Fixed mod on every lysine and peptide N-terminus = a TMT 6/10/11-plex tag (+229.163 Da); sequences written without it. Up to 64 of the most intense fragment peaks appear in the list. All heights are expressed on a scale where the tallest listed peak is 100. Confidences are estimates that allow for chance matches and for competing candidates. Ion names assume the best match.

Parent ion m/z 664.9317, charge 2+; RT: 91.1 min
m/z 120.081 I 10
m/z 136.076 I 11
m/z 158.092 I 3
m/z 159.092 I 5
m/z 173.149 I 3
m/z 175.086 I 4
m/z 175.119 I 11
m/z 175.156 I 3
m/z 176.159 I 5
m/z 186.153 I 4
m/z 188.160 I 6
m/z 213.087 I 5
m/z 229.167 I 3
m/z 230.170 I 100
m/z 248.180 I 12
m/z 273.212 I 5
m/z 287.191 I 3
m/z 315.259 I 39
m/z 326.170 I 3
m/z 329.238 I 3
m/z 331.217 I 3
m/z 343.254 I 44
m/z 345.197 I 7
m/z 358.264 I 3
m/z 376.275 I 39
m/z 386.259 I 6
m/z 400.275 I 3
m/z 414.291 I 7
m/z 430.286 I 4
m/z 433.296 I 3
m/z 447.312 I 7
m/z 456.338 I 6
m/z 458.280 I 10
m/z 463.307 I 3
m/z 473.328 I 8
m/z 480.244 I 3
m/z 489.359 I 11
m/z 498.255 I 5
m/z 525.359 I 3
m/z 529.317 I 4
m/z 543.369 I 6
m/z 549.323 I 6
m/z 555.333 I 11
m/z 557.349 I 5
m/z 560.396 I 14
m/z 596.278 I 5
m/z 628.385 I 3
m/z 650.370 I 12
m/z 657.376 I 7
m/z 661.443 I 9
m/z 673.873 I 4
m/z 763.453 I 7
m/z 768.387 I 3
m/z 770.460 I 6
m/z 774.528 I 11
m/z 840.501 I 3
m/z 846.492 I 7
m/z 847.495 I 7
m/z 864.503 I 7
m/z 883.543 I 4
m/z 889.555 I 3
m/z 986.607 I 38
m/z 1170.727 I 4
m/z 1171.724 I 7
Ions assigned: {"y1 +K": 376.275, "y2 +I": 489.359, "y3 +A": 560.396, "y4 +T": 661.443, "y5 +I": 774.528, "y6 +D": 889.555, "y7 +P": 986.607, "b1 +I": 343.254, "b3 +PD": 555.333, "b6 +ITA": 840.501, "y1-H2O": 358.264, "y3-NH3": 543.369, "a1": 315.259, "int. PDI": 326.170, "int. PDITA": 498.255, "tag ion": 230.170}
Leading candidate: IPDITAIK
Certainty: 0.99
Modifications: only the fixed ones; Elemental formula: C56[13C]8H111N11[15N]2O16; Theoretical neutral mass: 1327.8481 Da; Precursor mass error: +0.6 ppm; Explained intensity: 56%; Bond coverage: 7 of 7; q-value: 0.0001; Observed mass: 1327.849 Da; Order taken from the database: none
Likely also present: DLAQLIAK, charge 2, m/z 665.43; its peaks: y2 447.312, b2 458.280, b3 529.317, b4 657.376, b5 770.460, b6 883.543

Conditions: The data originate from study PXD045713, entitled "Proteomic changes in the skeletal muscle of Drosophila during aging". Material from Drosophila melanogaster was analysed. Proteolysis: trypsin. Spectra were recorded on Orbitrap Fusion using HCD fragmentation.